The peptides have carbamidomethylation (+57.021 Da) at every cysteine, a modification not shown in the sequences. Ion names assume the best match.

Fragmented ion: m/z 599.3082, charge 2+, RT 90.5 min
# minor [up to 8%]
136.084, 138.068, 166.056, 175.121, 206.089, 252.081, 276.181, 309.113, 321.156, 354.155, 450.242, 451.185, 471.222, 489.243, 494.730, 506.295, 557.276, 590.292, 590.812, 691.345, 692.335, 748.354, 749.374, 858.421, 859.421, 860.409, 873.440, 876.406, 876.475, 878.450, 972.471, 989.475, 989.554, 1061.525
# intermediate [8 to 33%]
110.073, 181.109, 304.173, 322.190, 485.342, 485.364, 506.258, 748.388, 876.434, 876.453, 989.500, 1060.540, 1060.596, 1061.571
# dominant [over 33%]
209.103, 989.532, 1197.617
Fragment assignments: 1197.617 (precursor); 209.103 (b2); 989.532 (y9); 304.173 (b3-H2O); 876.434 (y8); 181.109 (a2); 110.073 (immonium H); 322.190 (b3); 748.388 (y7); 1060.540 (y10); 489.243 (y4-NH3); 691.345 (y6); 450.242 (b4); 859.421 (y8-NH3); 972.471 (y9-NH3); 175.121 (y1); 321.156 (y2-NH3); 692.335 (b7)
Best hit: HAIQGANPAYR, probability 99%
Modifications: none | Molecular formula: C52H80N18O15 | Calculated monoisotopic mass: 1196.6051 Da | Precursor error: -2.7 ppm | Share of listed intensity explained: 60% | Measured neutral mass: 1196.602 Da | Order taken from the database: A6-N7, P8-Y10

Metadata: Sample conditions: organism: Helicobacter pylori. Enzyme: trypsin.